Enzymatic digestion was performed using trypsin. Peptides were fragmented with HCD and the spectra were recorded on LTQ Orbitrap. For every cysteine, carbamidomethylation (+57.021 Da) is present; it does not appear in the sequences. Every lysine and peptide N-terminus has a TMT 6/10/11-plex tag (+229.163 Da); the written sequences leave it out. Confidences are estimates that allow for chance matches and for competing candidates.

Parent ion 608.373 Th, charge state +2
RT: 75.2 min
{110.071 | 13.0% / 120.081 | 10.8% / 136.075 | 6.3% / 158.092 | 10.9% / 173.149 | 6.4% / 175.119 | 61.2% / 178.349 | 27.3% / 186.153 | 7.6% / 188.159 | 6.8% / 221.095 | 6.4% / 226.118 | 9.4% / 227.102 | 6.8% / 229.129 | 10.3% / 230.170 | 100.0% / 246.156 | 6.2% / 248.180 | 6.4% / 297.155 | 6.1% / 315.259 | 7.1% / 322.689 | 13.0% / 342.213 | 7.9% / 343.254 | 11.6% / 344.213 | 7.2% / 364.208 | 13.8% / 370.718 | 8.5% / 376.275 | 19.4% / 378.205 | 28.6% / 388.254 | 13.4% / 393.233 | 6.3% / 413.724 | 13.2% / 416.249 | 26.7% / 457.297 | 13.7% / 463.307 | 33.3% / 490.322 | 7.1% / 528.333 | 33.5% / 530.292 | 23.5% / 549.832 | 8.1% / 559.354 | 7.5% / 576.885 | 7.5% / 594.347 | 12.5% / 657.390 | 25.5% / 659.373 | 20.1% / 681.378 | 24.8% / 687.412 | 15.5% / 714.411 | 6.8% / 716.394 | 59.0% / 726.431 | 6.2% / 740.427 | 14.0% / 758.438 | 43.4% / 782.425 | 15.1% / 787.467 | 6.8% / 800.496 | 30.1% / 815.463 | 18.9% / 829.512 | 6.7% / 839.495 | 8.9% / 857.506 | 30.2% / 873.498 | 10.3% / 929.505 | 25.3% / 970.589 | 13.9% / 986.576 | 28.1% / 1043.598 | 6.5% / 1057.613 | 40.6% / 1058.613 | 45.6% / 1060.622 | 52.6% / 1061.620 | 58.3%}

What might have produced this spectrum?
WIQTVLAR (99%)

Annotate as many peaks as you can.
  230.170 cleaved tag
  175.119 y(1)+
  758.438 b(4)+
  857.506 b(5)+
  800.496 y(7)+
  416.249 b(1)+
  657.390 b(3)+
  687.412 y(6)+
  740.427 b(4)-H2O+
  970.589 b(6)+
  388.254 a(1)+
  158.092 y(1)-NH3+
  229.129 y(2)-NH3+
  839.495 b(5)-H2O+
  342.213 y(3)-NH3+
  559.354 y(5)+
  344.213 y(6)++
  829.512 a(5)+
  246.156 y(2)+

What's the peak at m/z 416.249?
The ion b(1)+ accounts for m/z 416.249: the first residue (W), charge 1+.

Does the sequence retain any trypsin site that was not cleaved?
No missed sites.

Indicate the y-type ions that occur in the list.
y1, y2, y5, y6 and y7.